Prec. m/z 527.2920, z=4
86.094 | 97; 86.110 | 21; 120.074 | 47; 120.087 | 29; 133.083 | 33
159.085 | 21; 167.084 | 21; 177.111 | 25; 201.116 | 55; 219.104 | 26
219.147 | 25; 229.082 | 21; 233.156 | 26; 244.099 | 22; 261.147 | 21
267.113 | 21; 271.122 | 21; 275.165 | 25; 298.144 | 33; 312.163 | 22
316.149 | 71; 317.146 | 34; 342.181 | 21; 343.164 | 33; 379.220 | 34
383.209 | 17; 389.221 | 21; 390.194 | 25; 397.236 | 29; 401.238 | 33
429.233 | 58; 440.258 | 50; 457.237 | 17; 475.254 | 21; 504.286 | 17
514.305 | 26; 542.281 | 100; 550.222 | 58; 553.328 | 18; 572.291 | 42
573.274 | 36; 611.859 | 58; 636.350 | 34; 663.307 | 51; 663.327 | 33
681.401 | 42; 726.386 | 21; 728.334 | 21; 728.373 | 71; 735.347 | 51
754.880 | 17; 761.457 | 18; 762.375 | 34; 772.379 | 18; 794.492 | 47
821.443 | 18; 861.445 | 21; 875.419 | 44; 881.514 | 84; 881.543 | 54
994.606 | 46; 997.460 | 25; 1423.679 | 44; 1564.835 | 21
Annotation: y3 = 440.258 | y5 = 681.401 | y6 = 794.492 | y7 = 881.514 | y8 = 994.606 | y13 = 1564.835 | b3 = 316.149 | b4 = 429.233 | b3-H2O = 298.144 | a4 = 401.238 | imm. L/I = 86.094
Call: ISDILNDINNISLQLH[Carbamidomethyl]VK [60%]; or ISDILNDINNISLQLHVK[Carbamidomethyl] [10%]

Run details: The sample: organism: Helicobacter pylori. Proteins were cut into peptides with trypsin.